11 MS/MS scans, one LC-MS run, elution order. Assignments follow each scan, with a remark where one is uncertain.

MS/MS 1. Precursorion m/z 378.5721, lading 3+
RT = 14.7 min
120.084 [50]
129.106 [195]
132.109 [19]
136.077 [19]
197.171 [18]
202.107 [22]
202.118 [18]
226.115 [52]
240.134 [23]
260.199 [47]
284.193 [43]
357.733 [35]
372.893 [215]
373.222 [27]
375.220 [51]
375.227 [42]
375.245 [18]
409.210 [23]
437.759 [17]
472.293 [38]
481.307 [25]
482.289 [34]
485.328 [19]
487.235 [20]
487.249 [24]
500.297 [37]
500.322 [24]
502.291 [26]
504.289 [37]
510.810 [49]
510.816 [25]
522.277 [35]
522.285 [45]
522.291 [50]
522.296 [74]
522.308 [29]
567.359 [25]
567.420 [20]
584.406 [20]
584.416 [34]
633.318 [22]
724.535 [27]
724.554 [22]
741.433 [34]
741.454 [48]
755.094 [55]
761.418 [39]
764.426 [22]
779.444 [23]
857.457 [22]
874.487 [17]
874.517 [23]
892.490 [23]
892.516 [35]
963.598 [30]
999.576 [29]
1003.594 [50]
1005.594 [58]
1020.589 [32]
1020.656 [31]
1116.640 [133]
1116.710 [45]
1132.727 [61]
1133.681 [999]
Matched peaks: 260.199 (y(2) +KI), 375.227 (y(3) +D), 522.291 (y(4) +F), 764.426 (y(6) +EI), 892.516 (y(7) +K), 1005.594 (y(8) +L), 874.517 (b(7)), 437.759 (b(7)++), 504.289 (y(4)-H2O), 481.307 (b(4)-H2O), 372.893 (prec-NH3+++), 567.359 (prec++), 120.084 (imm F), 373.222 (prec-NH3+++ M+1)
Sequence: KLKEIFDKI 90%

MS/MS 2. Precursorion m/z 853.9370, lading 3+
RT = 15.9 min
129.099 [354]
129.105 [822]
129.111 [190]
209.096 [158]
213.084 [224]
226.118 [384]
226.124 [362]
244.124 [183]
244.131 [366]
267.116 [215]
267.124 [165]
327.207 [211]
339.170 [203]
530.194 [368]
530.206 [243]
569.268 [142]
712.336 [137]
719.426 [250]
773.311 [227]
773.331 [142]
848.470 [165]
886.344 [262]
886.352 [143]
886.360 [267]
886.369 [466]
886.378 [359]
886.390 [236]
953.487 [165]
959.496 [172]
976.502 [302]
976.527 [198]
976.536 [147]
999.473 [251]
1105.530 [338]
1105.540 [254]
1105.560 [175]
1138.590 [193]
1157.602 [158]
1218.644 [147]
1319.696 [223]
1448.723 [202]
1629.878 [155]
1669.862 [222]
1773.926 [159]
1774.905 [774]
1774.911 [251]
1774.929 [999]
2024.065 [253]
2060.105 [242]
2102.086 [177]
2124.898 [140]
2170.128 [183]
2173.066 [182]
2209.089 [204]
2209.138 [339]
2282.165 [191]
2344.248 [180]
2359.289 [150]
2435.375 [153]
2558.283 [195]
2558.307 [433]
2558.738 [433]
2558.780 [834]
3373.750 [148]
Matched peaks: no ion series assigned
Sequence: no confident match

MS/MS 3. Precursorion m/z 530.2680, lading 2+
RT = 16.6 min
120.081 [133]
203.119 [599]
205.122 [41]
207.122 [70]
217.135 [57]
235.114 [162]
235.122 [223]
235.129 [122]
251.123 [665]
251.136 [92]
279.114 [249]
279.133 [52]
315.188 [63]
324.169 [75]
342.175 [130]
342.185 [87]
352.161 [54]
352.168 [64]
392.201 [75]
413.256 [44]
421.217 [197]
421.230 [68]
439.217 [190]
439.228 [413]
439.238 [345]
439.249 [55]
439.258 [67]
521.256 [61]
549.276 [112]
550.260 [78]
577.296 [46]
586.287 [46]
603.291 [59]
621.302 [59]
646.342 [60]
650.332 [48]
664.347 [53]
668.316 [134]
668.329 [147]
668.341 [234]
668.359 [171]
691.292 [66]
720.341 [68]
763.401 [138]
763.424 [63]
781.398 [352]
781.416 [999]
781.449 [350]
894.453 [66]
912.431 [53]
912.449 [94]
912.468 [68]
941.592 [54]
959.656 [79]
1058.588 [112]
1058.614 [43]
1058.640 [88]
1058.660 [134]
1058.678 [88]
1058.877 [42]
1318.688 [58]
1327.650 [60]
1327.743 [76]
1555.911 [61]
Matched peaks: 205.122 (y(2) +SV), 342.175 (y(3) +H), 439.228 (y(4) +P), 668.341 (y(6) +TQ), 781.416 (y(7) +L), 912.468 (y(8) +M), 279.114 (b(2) +FM), 392.201 (b(3) +L), 621.302 (b(5) +TQ), 324.169 (y(3)-H2O), 421.217 (y(4)-H2O), 549.276 (y(5)-H2O), 550.260 (y(5)-NH3), 650.332 (y(6)-H2O), 763.401 (y(7)-H2O), 894.453 (y(8)-H2O), 603.291 (b(5)-H2O), 251.123 (a(2)), 521.256 (prec-H2O++), 207.122 (internal PH-CO), 235.114 (internal PH), 120.081 (imm F)
Sequence: FMLTQPHSV 98%

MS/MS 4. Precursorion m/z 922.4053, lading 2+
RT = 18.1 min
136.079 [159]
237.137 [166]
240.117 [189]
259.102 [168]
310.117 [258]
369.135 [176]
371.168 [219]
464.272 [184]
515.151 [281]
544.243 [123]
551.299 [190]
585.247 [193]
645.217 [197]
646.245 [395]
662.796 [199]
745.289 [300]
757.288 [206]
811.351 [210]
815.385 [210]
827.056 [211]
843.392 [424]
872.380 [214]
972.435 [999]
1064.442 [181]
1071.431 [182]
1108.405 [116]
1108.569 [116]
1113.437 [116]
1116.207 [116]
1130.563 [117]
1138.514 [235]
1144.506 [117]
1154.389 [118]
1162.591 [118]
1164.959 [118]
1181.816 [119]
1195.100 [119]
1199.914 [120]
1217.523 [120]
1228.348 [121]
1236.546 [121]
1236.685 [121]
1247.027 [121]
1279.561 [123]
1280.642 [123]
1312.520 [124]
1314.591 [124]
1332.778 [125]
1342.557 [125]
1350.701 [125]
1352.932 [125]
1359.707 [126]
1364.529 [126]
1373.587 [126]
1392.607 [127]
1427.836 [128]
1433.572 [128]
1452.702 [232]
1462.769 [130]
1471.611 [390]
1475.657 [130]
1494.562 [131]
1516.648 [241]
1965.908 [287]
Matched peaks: 872.380 (y(7)), 464.272 (b(4)), 551.299 (b(5) +S), 843.392 (b(7) +EY), 972.435 (b(8) +E), 1342.557 (b(11) +PSW), 1471.611 (b(12) +E), 757.288 (y(6)-H2O), 1138.514 (b(10)-H2O), 662.796 (b(11)-H2O++), 1314.591 (a(11)), 371.168 (internal PSW)
Sequence: LNVHSEYEPSWEEQP 75%

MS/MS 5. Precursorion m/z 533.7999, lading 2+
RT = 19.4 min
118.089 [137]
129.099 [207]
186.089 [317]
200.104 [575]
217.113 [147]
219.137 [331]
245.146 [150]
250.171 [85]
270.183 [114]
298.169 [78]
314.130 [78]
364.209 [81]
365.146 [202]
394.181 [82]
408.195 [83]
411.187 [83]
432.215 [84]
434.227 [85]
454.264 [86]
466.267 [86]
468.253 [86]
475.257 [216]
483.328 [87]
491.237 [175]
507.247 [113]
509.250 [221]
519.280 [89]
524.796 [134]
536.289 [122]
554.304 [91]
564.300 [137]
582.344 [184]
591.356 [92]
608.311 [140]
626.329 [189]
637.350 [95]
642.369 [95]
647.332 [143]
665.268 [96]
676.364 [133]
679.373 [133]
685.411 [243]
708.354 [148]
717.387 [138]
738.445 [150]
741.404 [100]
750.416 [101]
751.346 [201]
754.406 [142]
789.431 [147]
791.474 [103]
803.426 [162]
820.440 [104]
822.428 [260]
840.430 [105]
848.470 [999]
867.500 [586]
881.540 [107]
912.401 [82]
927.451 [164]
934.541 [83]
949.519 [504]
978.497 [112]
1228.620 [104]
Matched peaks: 118.089 (y(1) +V), 219.137 (y(2) +T), 626.329 (y(5) +PFY), 754.406 (y(6) +K), 867.500 (y(7) +I), 200.104 (b(2) +AQ), 685.411 (b(6)), 848.470 (b(7) +Y), 949.519 (b(8) +T), 475.257 (b(8)++), 608.311 (y(5)-H2O), 978.497 (y(8)-NH3), 466.267 (b(8)-H2O++), 524.796 (prec-H2O++), 408.195 (internal PFY), 509.250 (internal PFYT), 536.289 (internal KPFY)
Sequence: AQIKPFYTV 90%

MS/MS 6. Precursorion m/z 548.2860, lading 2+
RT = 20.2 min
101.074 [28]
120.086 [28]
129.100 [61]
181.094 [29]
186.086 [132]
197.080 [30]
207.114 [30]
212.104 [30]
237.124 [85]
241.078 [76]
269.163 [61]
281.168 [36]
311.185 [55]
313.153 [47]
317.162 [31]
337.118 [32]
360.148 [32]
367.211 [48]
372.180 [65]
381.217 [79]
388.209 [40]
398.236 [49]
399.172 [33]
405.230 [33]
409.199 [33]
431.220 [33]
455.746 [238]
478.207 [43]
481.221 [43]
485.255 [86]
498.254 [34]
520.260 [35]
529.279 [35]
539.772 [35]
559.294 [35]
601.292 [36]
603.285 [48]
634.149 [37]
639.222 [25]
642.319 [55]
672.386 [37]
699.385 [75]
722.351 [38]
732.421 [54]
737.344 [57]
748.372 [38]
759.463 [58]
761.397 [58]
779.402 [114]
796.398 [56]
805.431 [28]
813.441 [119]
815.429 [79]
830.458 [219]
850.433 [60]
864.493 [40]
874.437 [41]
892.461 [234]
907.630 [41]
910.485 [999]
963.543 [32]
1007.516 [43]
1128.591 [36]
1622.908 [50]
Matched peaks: 269.163 (y(2) +HI), 372.180 (y(3) +C), 485.255 (y(4) +I), 699.385 (y(6) +TL), 813.441 (y(7) +N), 910.485 (y(8) +P), 455.746 (y(8)++), 186.086 (b(2) +GQ), 796.398 (y(7)-NH3), 892.461 (y(8)-H2O), 539.772 (prec-NH3++), 212.104 (internal PN), 241.078 (internal CH), 313.153 (internal PNT), 101.074 (imm Q)
Sequence: GQPNTLICHI 95%

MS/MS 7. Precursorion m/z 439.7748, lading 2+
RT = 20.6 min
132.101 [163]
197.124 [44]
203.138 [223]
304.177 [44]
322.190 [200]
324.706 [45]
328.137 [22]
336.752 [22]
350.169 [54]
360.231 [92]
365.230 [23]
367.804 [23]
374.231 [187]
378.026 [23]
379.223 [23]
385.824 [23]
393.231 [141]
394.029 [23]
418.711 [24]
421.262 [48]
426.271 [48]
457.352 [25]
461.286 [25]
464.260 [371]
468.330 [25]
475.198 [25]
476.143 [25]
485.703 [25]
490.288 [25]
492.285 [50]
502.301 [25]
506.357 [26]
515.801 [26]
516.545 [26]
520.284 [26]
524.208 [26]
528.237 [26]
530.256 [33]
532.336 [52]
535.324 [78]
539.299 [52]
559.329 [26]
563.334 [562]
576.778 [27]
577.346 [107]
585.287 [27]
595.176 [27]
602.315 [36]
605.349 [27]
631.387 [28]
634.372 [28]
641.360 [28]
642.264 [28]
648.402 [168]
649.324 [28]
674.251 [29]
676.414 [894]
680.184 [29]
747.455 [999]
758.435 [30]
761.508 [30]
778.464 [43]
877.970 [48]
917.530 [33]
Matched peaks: 132.101 (y(1) +I), 203.138 (y(2) +A), 322.190 (b(3) +ALH), 393.231 (b(4) +A), 464.260 (b(5) +A), 563.334 (b(6) +V), 676.414 (b(7) +I), 747.455 (b(8) +A), 374.231 (b(8)++), 304.177 (b(3)-H2O), 365.230 (b(8)-H2O++)
Sequence: ALHAAVIAI 85%

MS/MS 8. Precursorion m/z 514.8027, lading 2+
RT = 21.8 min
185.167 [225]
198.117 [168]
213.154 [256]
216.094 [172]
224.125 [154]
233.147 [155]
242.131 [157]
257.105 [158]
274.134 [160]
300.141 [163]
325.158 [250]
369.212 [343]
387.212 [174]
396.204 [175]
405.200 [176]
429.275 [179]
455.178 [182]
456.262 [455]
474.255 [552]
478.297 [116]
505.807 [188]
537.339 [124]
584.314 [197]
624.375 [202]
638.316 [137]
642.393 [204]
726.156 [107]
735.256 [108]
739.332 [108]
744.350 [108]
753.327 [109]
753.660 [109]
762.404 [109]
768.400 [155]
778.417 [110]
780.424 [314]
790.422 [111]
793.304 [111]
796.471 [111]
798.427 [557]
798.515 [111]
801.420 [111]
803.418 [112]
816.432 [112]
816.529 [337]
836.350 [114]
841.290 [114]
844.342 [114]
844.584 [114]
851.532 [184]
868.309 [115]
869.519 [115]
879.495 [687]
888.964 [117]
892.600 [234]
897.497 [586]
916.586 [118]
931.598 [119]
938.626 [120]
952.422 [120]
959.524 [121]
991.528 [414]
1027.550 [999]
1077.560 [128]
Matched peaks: 233.147 (y(2) +TL), 387.212 (y(4) +PG), 474.255 (y(5) +S), 816.432 (y(8) +LTQ), 213.154 (b(2) +IV), 642.393 (b(6)), 796.471 (b(8) +PG), 897.497 (b(9) +T), 369.212 (y(4)-H2O), 456.262 (y(5)-H2O), 584.314 (y(6)-H2O), 798.427 (y(8)-H2O), 537.339 (b(5)-H2O), 624.375 (b(6)-H2O), 778.417 (b(8)-H2O), 879.495 (b(9)-H2O), 185.167 (a(2)), 505.807 (prec-H2O++), 216.094 (internal QS)
Sequence: IVLTQSPGTL 85%

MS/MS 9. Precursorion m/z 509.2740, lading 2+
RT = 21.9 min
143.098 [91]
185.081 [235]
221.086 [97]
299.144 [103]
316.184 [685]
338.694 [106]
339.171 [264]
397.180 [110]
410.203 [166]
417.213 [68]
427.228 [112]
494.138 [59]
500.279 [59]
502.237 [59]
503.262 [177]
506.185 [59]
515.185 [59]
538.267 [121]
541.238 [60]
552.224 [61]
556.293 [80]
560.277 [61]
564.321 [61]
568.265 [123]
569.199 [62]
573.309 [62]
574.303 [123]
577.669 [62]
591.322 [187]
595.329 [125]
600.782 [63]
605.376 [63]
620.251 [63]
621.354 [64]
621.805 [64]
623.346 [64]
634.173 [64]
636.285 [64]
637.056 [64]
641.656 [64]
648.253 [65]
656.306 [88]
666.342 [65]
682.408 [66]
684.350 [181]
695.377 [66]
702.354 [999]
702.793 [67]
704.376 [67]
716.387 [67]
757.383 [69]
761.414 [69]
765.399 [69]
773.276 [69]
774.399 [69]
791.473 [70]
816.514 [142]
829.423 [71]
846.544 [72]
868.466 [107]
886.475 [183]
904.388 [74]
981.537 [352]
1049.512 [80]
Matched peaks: 316.184 (y(3) +PSI), 591.322 (y(5) +FQ), 761.414 (y(7) +VA), 427.228 (b(4)), 574.303 (b(5) +F), 702.354 (b(6) +Q), 573.309 (y(5)-H2O), 339.171 (b(3)-NH3), 410.203 (b(4)-NH3), 556.293 (b(5)-H2O), 684.350 (b(6)-H2O), 500.279 (prec-H2O++)
Sequence: QQVAFQPSI 85%

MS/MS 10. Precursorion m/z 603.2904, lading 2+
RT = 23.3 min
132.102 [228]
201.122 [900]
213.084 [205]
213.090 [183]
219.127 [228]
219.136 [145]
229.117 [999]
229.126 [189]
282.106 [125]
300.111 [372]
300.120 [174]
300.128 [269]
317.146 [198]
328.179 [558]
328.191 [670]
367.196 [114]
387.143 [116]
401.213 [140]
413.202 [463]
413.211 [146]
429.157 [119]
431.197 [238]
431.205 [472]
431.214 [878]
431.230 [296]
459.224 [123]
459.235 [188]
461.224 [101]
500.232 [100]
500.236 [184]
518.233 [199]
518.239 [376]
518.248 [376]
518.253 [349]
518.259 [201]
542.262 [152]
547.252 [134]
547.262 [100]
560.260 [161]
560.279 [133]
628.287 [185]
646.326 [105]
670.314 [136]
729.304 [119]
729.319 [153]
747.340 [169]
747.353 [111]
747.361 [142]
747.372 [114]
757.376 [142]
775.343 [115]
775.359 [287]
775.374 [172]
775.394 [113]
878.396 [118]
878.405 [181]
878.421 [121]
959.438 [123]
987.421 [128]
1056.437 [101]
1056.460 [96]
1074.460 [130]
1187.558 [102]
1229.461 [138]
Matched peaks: 132.102 (y(1) +L), 219.136 (y(2) +S), 431.214 (y(4) +PD), 518.248 (y(5) +S), 646.326 (y(6) +Q), 747.353 (y(7) +T), 878.396 (y(8) +M), 229.117 (b(2) +DI), 328.191 (b(3) +V), 459.224 (b(4) +M), 560.279 (b(5) +T), 775.359 (b(7) +QS), 987.421 (b(9) +PD), 1074.460 (b(10) +S), 413.202 (y(4)-H2O), 500.236 (y(5)-H2O), 628.287 (y(6)-H2O), 729.319 (y(7)-H2O), 959.438 (y(9)-H2O), 542.262 (b(5)-H2O), 670.314 (b(6)-H2O), 757.376 (b(7)-H2O), 1056.460 (b(10)-H2O), 201.122 (a(2)), 431.230 (a(4)), 747.372 (a(7)), 213.090 (internal PD), 282.106 (internal SPD-H2O), 300.120 (internal SPD), 317.146 (internal TQS)
Sequence: DIVMTQSPDSL 99%

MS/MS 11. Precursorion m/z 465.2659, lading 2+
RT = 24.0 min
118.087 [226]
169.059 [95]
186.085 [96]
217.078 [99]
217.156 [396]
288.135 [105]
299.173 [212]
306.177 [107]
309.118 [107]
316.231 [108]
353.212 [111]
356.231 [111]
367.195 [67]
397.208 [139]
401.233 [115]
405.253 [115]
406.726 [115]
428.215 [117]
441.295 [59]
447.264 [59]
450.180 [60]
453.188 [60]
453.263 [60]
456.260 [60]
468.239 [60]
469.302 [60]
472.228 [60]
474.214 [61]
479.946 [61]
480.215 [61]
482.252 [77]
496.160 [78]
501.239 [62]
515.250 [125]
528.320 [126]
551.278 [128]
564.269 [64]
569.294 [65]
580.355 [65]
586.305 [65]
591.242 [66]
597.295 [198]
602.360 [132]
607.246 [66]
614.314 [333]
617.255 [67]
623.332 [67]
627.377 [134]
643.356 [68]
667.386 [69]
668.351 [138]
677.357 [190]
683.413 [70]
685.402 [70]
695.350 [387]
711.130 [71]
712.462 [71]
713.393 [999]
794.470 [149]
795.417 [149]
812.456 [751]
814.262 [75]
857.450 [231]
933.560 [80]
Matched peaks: 118.087 (y(1) +V), 217.156 (y(2) +V), 299.173 (b(3) +GQI), 515.250 (b(5) +SE), 614.314 (b(6) +V), 713.393 (b(7) +V), 812.456 (b(8) +V), 169.059 (b(2)-NH3), 597.295 (b(6)-NH3), 685.402 (a(7))
Sequence: GQISEVVVV 90%

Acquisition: Biological source: Homo sapiens. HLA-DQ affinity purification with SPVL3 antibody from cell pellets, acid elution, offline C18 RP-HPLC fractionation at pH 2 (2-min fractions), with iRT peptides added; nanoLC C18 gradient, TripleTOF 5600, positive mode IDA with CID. Conditions of this sample: run type: fraction series; strain: IHW09093; material: HLA-homozygous B lymphoblastoid cells; medium: RPMI with 15% fetal bovine serum and sodium pyruvate; extract: HLA-DQ-bound peptides (SPVL3 antibody affinity eluate); fraction: RP-HPLC fraction 21. The samples were not digested with a protease. Measurements were performed with TripleTOF 5600 as the instrument.